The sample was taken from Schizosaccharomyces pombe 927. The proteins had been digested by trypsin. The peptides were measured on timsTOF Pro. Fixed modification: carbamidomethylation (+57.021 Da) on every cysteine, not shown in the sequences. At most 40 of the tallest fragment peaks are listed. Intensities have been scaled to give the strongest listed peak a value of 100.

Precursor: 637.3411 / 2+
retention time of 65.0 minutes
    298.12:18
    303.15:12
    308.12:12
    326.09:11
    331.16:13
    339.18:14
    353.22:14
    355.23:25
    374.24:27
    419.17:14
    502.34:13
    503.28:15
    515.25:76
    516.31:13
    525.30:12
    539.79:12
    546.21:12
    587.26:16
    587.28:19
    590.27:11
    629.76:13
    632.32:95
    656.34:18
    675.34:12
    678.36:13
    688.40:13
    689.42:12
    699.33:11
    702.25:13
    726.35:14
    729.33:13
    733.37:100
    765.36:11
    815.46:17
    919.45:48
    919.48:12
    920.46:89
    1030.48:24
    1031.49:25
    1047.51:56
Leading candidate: ILQWTEENLK
Probability correct: 99%
Modified residues: none | Chemical formula: C58H92N14O18 | Monoisotopic mass: 1272.6714 Da | Precursor error: -2.9 ppm | Explained intensity: 51% | Bond coverage: 6 of 9 | Protein match: Chromatin modification-related protein eaf3 (alp13, O13953) | Species: Schizosaccharomyces pombe | Neutral mass: 1272.668 Da
Assignments:
mz,ion
374.24,y3
503.28,y4
632.32,y5
733.37,y6
919.45,y7
1047.51,y8
355.23,b3
1030.48,y8-NH3
515.25,y8-H2O^2
1031.49,y8-NH3 iso1